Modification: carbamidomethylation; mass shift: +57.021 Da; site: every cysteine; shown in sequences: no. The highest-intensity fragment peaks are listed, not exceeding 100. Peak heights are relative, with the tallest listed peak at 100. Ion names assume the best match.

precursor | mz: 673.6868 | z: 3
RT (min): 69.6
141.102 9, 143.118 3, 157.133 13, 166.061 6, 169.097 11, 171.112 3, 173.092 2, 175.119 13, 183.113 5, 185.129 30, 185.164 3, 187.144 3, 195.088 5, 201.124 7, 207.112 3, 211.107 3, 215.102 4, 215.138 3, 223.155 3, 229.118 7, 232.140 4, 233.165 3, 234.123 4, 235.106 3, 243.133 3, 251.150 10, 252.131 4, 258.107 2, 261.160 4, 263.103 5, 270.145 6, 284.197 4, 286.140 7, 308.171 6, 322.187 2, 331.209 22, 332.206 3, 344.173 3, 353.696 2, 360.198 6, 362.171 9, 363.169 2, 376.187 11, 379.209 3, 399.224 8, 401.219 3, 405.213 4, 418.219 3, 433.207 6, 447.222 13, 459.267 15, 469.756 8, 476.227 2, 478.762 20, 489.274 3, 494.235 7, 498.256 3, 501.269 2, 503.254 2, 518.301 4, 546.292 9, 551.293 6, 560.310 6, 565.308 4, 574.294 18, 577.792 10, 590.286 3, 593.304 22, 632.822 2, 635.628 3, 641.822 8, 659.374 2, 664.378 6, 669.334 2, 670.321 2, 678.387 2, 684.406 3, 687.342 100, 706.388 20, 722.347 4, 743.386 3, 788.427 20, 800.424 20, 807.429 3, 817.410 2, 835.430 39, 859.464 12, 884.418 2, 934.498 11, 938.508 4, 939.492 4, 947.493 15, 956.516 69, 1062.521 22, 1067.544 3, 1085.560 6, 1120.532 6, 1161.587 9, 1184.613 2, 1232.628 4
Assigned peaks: 175.119 (y1 +R) | 232.140 (y2 +G) | 360.198 (y3 +Q) | 459.267 (y4 +V) | 574.294 (y5 +D) | 788.427 (y7 +TL) | 859.464 (y8 +A) | 956.516 (y9 +P) | 478.762 (y9++) | 1085.560 (y10 +E) | 195.088 (b2 +GH) | 308.171 (b3 +L) | 379.209 (b4 +A) | 494.235 (b5 +D) | 593.304 (b6 +V) | 706.388 (b7 +L) | 353.696 (b7++) | 835.430 (b8 +E) | 418.219 (b8++) | 934.498 (b9 +V) | 938.508 (y9-H2O) | 939.492 (y9-NH3) | 469.756 (y9-H2O++) | 1067.544 (y10-H2O) | 476.227 (b5-H2O) | 565.308 (a6) | 270.145 (internal-PAT) | 286.140 (internal-ADV) | 322.187 (internal-HLA) | 498.256 (internal-PATLD)
Possible peptides:
#1 GHLADVLEVEPATLDVQGR (high, 99%)
Modified residues: none
Formula: C87H143N25O30
Monoisotopic mass: 2018.0433 Da
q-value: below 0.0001
Organism: Myxococcus xanthus
Neutral mass: 2018.039 Da
Order not fixed by the main ion series: G1-H2, T13-L14
Probable co-eluting peptide: IAVDFLPSGDGVR/2 at m/z 673.36, with 185.129 (b2) | 284.197 (b3) | 331.209 (y3) | 399.224 (b4) | 503.254 (y5) | 546.292 (b5) | 590.286 (y6) | 659.374 (b6) | 687.342 (y7) | 800.424 (y8) | 947.493 (y9) | 1062.521 (y10) | 1161.587 (y11) | 1232.628 (y12)

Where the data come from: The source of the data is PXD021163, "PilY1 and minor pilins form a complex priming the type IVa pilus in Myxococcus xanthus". Sample origin: Myxococcus xanthus DK 1622. Recorded for this sample: strain: DK1622 derivative. Proteins were digested with trypsin. Instrument: Q Exactive.